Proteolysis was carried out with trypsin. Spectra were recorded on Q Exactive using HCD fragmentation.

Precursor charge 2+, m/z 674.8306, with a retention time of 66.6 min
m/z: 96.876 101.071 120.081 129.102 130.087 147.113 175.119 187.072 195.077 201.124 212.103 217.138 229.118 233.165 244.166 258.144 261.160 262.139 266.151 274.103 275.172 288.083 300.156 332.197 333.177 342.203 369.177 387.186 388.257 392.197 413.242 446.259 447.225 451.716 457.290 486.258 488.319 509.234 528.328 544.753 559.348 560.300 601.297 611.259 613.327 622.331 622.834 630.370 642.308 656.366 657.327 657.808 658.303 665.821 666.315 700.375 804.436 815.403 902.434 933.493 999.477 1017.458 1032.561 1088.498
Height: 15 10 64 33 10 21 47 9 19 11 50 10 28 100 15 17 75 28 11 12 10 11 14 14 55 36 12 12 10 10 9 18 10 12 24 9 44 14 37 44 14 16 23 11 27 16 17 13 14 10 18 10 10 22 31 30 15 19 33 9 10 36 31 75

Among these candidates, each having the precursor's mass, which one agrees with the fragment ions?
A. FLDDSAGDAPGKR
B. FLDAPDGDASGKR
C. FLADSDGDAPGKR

C, that is, FLADSDGDAPGKR. Matched b and y ions: 8 for A, 8 for B and 15 for C.

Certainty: 0.99
Ion assignments: 175.119 = y1, 457.290 = y4, 528.328 = y5, 700.375 = y7, 815.403 = y8, 902.434 = y9, 451.716 = y9++, 1017.458 = y10, 509.234 = y10++, 1088.498 = y11, 544.753 = y11++, 601.297 = y12++, 261.160 = b2, 332.197 = b3, 447.225 = b4, 233.165 = a2, 665.821 = p-H2O++, 666.315 = p-NH3++, 187.072 = int AD, 274.103 = int ADS, 288.083 = int DGD, 300.156 = int LAD, 387.186 = int LADS, 120.081 = F immonium